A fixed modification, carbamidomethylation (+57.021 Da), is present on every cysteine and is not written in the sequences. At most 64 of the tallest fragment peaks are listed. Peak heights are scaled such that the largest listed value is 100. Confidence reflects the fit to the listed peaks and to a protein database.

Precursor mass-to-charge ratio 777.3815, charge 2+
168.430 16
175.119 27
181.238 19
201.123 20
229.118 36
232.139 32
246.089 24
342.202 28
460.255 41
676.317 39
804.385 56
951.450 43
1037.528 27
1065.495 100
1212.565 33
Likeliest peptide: IDLFNFQTDVEGR
Probability correct: 0.99
Modified residues: none | Chemical formula: C69H104N18O23 | Intensity explained: 77% | Bond coverage: 8 of 12 | Protein's organism: Homo sapiens
Marked peaks: y1 (175.119); a2 (201.123); b2 (229.118); y2 (232.139); b3 (342.202); y4 (460.255); y7 (804.385); y8 (951.450); y9 (1065.495); y10 (1212.565)

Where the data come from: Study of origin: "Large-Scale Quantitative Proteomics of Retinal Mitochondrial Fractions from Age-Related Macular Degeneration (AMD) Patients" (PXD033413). Sample source (organism): Homo sapiens. Sample conditions: material: retinal pigment epithelium, organelle-enriched fraction; clinical group: early AMD (Minnesota Grading System stage 2). The digestion used trypsin. The spectra were recorded on Orbitrap Fusion Lumos.